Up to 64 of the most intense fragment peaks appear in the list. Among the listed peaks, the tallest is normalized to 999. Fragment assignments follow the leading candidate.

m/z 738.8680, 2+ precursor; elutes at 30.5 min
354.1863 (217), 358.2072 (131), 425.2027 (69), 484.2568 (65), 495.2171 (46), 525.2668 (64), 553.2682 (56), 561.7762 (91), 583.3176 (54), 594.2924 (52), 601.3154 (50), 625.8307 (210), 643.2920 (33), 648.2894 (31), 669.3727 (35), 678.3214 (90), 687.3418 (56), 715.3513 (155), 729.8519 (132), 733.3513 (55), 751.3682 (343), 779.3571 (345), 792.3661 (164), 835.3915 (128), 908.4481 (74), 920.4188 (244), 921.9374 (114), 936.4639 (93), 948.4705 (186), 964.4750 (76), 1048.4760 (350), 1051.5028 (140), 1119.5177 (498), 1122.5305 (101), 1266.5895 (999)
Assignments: y5 = 678.3214; y6 +N = 792.3661; y7 +Q = 920.4188; y8 +Q = 1048.4760; y9 +A = 1119.5177; y10 +F = 1266.5895; b3 +PIF = 358.2072; prec-H2O²⁺ = 729.8519
Best hit: PIFAQQNYENPR
Conf.: 99%
Other candidates: n/a
Chemical formula: C66H97N19O20
Calculated mass: 1475.7157 Da
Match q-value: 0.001
From protein: Cytochrome f (petA, P56771)
Location: 37-48
Organism: Arabidopsis thaliana
Precursor neutral mass: 1475.721 Da

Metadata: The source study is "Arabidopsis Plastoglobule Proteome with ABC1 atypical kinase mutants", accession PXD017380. Material from Arabidopsis thaliana was analysed. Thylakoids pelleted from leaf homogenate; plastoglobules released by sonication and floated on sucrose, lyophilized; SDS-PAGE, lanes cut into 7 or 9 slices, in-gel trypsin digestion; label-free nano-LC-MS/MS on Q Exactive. Recorded for this sample: strain: Col-0; time: 2.5 weeks growth; medium: soil, 16 hour photoperiod. Enzyme: trypsin. Measurements were performed with Q Exactive as the instrument.